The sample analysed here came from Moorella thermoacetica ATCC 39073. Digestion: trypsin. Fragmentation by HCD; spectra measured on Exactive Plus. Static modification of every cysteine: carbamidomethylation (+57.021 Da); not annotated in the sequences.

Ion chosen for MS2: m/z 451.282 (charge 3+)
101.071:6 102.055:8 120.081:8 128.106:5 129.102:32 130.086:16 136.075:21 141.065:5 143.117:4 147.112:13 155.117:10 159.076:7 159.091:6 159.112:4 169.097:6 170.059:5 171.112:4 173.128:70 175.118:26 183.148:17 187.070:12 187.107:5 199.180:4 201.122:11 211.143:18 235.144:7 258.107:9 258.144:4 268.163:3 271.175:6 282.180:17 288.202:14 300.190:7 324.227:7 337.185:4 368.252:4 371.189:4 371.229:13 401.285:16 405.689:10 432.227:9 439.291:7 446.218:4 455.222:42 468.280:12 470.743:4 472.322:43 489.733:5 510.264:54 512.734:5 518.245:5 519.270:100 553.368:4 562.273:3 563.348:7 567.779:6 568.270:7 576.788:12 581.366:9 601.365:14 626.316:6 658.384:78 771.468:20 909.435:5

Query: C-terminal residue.
R, arginine.

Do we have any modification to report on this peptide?
No, there is none to report.

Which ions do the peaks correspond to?
175.118 y1 +R, 288.202 y2 +I, 401.285 y3 +I, 472.322 y4 +A, 601.365 y5 +E, 658.384 y6 +G, 771.468 y7 +L, 201.122 b2 +LS, 300.190 b3 +V, 371.229 b4 +A, 468.280 b5 +P, 581.366 b6 +L, 271.175 y2-NH3, 282.180 b3-H2O, 563.348 b6-H2O, 173.128 a2, 553.368 a6, 143.117 int(VA-CO), 159.076 int(GE-CO), 159.112 int(SV-CO), 169.097 int(AP), 171.112 int(VA), 183.148 int(PL-CO), 187.070 int(GE), 187.107 int(SV), 211.143 int(PL), 258.107 int(GEA), 258.144 int(SVA), 268.163 int(VAP), 324.227 int(PLL), 371.189 int(LGEA), 102.055 imm(E)

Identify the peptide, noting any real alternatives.
LSVAPLLGEAIIR (confidence 99%)